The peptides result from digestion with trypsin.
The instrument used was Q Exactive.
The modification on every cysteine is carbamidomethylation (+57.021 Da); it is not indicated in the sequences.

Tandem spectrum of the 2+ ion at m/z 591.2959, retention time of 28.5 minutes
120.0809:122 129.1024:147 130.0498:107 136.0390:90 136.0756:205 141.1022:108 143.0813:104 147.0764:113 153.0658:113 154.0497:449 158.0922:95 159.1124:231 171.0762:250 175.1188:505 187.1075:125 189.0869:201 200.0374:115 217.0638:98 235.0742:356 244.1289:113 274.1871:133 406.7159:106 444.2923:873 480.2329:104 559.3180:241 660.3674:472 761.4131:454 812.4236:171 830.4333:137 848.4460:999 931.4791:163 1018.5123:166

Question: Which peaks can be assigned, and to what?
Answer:
| m/z | ion |
|---|---|
| 175.1188 | y_1 +R |
| 274.1871 | y_2 +V |
| 444.2923 | y_4 +GL |
| 559.3180 | y_5 +D |
| 660.3674 | y_6 +T |
| 761.4131 | y_7 +T |
| 848.4460 | y_8 +S |
| 187.1075 | b_2 +VS |
| 158.0922 | y_1-NH3 |
| 830.4333 | y_8-H2O |
| 931.4791 | y_9-CH4SO |
| 1018.5123 | y_10-CH4SO |
| 159.1124 | a_2 |
| 171.0762 | int ST-H2O |
| 189.0869 | int ST |
| 217.0638 | int SM[Oxidation]-H2O |
| 235.0742 | int SM[Oxidation] |

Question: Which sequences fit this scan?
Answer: VSM[Oxidation]STTDGLVR (firm)

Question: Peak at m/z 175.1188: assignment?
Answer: The m/z 175.1188 peak is y_1, meaning the last residue (R), charge 1+.

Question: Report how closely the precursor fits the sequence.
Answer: That is an error of +1.2 ppm, since the calculated m/z is 591.2952.

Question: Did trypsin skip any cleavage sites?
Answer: None.

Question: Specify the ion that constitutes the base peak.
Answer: m/z 848.4460 is y_8: the last 8 residues (STTDGLVR), charge 1+.